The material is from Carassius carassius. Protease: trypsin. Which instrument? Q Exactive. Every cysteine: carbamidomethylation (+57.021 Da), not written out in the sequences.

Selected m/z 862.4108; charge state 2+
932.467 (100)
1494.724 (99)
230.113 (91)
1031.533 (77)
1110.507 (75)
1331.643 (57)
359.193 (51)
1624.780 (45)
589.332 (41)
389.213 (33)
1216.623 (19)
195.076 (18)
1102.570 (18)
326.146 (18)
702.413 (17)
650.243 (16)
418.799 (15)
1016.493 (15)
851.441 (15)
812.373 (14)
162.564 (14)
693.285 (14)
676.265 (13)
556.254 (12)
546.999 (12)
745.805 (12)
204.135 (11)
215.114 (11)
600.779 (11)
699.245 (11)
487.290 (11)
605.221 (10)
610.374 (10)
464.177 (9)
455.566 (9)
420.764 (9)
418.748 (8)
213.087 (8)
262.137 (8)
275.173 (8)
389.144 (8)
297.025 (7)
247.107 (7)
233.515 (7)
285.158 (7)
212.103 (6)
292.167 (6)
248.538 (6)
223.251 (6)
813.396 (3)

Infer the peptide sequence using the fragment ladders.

The precursor's neutral mass is 1722.807 Da, given m/z 862.4108 and charge 2+.

y series read C-terminus first; origin at water plus a proton (19.018):
y2 204.135: +185.117 = tentatively G + K, order unknown
y3 275.173: +71.038 = A
y4 389.213: +114.040 = N
y6 589.332: +200.119 = tentatively L/I + S, or T + V, order unknown
y7 702.413: +113.081 = L/I
y9 932.467: +230.054 = maybe D + D
y10 1031.533: +99.066 = V
y11 1102.570: +71.037 = A
y12 1216.623: +114.053 = N
y13 1331.643: +115.020 = D
y14 1494.724: +163.081 = Y
From the final y ion to the whole peptide (MH+): 229.09 = tentatively Q + T, order unknown

The b ions, taken from the N-terminus, build up from a proton (1.007):
b2 230.113: +229.106 = tentatively Q + T, order unknown
b 693.285: +463.172 = an unassigned stretch

Sequence with mass gaps: <229.106>YDNAV<230.054>L<200.119>NA<185.117>. Each L may be isoleucine.

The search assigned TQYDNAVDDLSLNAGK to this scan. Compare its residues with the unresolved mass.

TQ weighs 229.106, for the gap of 229.106.
DD weighs 230.054, for the gap of 230.054.
SL weighs 200.116, for the gap of 200.119.
GK weighs 185.116, for the gap of 185.117.
Calculated mass 1722.806 Da; observed 1722.807 Da.

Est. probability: 0.99
Fragment matches: 204.135 [y2]; 275.173 [y3]; 389.213 [y4]; 589.332 [y6]; 702.413 [y7]; 932.467 [y9]; 1031.533 [y10]; 1102.570 [y11]; 1216.623 [y12]; 1331.643 [y13]; 1494.724 [y14]; 230.113 [b2]; 693.285 [b6]; 212.103 [b2-H2O]; 213.087 [b2-NH3]; 605.221 [b5-NH3]; 676.265 [b6-NH3]; 285.158 [internal NAV]; 464.177 [internal YDNA]